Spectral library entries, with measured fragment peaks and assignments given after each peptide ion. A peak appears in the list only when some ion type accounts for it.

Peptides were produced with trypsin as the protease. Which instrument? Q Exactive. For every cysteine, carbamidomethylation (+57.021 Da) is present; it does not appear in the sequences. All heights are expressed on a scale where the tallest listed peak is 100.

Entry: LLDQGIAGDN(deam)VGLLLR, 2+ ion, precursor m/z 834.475
101.0715	5	immonium Q
143.1183	6	internal GI-CO
171.1130	5	internal GI
175.1196	23	y1
186.0874	7	internal QG
199.1813	36	a2
227.1763	19	b2
229.1194	5	internal LD
244.0933	18	internal DQ
284.1972	7	internal GLL
288.2029	7	y2
299.1715	5	internal QGI
301.1152	25	internal DQG
342.2039	9	b3
401.2869	6	y3
414.1976	10	internal LDQG
527.2858	4	b5
571.3951	12	y5
670.4615	36	y6
785.4946	20	y7
957.5378	45	y9
1028.5779	100	y10
1141.6526	13	y11
1198.6882	37	y12
1441.7693	15	y14
P(correct): 99%